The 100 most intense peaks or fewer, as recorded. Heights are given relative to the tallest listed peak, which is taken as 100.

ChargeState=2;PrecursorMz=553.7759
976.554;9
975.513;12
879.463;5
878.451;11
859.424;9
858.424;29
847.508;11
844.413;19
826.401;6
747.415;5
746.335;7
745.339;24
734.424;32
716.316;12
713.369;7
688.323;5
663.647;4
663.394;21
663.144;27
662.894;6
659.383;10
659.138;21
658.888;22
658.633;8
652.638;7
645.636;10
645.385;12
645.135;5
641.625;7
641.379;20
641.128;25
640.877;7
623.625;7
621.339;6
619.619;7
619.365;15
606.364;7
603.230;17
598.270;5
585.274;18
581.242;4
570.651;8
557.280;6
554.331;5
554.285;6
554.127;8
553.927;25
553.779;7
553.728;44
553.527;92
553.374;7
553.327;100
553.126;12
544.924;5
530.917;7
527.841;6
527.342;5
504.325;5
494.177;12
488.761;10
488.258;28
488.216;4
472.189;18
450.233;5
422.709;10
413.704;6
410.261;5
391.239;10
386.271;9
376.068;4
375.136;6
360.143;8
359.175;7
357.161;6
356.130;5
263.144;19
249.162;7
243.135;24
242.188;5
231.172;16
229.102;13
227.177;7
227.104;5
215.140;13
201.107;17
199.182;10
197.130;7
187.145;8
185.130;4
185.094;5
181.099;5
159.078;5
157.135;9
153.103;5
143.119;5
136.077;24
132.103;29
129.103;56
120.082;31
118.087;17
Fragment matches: y1 (132.103), y2 (263.144), y3 (391.239), y4 (504.325), y6 (747.415), y7 (878.451), y8 (975.513), y8++ (488.258), b2 (229.102), b3 (360.143), b5 (603.230), b6 (716.316), b7 (844.413), b7++ (422.709), b7-H2O (826.401), b7-H2O++ (413.704), a2 (201.107), a6 (688.323), p++ (553.779), internal PMQ (357.161), internal MQD (375.136), internal PMQD (472.189), internal PMQDI (585.274), internal PMQDIK (713.369), y8++ M+1 (488.761), p++ M+1 (554.285)
First choice: MPMQDIKMI
Posterior probability: 0.99
Competing matches: none
Mods: none; Chemical formula: C47H83N11O13S3; Error: +3.5 ppm; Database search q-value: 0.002

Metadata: Species of origin: Homo sapiens. Experimental condition: strain: Karpas-1106P; material: cells (cell line); health: primary mediastinal large B-cell lymphoma; extract: HLA class-I bound peptides (W6/32 immunopurification). The experiment did not involve protease digestion of the sample. Fragmentation by HCD; spectra measured on Q Exactive.